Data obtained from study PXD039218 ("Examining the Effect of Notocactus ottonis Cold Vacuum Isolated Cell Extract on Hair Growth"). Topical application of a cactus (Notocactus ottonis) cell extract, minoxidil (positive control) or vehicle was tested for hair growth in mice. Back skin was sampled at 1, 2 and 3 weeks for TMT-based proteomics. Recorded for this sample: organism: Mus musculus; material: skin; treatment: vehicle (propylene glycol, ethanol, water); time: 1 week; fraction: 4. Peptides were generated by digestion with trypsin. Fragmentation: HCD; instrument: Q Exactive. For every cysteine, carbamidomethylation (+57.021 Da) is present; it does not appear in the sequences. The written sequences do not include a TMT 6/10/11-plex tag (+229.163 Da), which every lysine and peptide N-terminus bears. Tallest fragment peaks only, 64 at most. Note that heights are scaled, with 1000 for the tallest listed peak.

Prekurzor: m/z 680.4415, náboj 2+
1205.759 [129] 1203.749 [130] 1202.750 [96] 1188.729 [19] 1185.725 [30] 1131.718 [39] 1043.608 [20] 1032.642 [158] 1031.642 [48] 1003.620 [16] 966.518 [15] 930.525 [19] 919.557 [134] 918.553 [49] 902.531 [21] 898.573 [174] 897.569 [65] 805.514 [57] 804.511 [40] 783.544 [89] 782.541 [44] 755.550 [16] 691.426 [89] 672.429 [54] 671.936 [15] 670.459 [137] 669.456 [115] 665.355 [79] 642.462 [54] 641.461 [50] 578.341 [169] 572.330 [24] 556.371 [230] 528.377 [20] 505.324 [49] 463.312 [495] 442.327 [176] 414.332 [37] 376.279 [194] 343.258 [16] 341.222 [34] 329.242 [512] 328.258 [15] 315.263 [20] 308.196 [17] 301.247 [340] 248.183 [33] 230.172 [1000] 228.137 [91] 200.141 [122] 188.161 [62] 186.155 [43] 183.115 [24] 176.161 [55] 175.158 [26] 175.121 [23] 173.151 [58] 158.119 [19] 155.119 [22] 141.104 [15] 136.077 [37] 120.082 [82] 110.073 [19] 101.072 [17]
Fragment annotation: 376.279 = y1+ +K, 463.312 = y2+ +S, 578.341 = y3+ +D, 691.426 = y4+ +I, 804.511 = y5+ +L, 918.553 = y6+ +N, 1031.642 = y7+ +I, 329.242 = b1+ +V, 442.327 = b2+ +I, 556.371 = b3+ +N, 669.456 = b4+ +L, 782.541 = b5+ +I, 897.569 = b6+ +D, 301.247 = a1+, 414.332 = a2+, 528.377 = a3+, 641.461 = a4+, 200.141 = int IN-CO, 228.137 = int IN, 341.222 = int INL, 230.172 = cleaved tag
Match: VINLIDSK
Estimated probability: 99%
Mods: only the fixed ones
Formula: C56[13C]8H112N12[15N]2O17
Mass error: +10.7 ppm
Share of listed intensity explained: 64%
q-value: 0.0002
Source protein: Aldehyde dehydrogenase, dimeric NADP-preferring (Aldh3a1, P47739)
Order not shown by the fragments: none